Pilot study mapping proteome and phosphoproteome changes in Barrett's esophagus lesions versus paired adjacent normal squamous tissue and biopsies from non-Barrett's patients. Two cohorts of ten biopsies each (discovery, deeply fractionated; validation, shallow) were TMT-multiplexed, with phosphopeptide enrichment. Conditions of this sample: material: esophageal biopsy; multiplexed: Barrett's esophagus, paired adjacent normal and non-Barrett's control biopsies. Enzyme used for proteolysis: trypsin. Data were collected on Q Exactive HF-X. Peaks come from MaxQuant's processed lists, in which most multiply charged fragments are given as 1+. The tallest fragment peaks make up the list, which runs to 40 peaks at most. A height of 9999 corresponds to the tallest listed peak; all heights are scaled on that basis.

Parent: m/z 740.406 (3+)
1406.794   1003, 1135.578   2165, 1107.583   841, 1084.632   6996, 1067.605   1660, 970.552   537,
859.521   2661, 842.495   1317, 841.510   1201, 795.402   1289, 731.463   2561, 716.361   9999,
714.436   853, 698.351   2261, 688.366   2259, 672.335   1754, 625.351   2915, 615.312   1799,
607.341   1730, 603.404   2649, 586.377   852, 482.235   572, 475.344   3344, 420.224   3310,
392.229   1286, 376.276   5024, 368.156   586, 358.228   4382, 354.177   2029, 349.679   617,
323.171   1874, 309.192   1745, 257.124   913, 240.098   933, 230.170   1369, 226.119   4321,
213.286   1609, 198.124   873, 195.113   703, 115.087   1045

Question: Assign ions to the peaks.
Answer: 376.276 is y(1) +K(+229.16), 475.344 is y(2) +V, 603.404 is y(3) +Q, 731.463 is y(4) +Q, 859.521 is y(5) +Q, 1084.632 is y(7) +PQ, 1406.794 is y(10) +PPQ, 358.228 is b(1) +(+229.16)-Q, 615.312 is b(3) +PC(+57.02), 716.361 is b(4) +T, 1135.578 is b(8), 586.377 is y(3)-NH3, 714.436 is y(4)-NH3, 842.495 is y(5)-NH3, 970.552 is y(6)-NH3, 1067.605 is y(7)-NH3, 698.351 is b(4)-H2O, 795.402 is b(5)-H2O, 688.366 is a(4), 1107.583 is a(8), 195.113 is PP internal, 198.124 is PQ-CO internal, 226.119 is PQ internal, 257.124 is QQ internal, 323.171 is PPQ internal, 354.177 is QPQ internal, 420.224 is PPPQ internal, 482.235 is QPQQ internal, 230.170 is intact tag

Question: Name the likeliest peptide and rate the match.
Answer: (+229.16)-QPC(+57.02)TPPPQPQQQQVK(+229.16) - 99%

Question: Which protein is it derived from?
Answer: Cornifin-A (SPRR1A, P35321), residues 8 to 22.

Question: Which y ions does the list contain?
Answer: y1, y2, y3, y4, y5, y7 and y10.

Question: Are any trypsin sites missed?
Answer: No.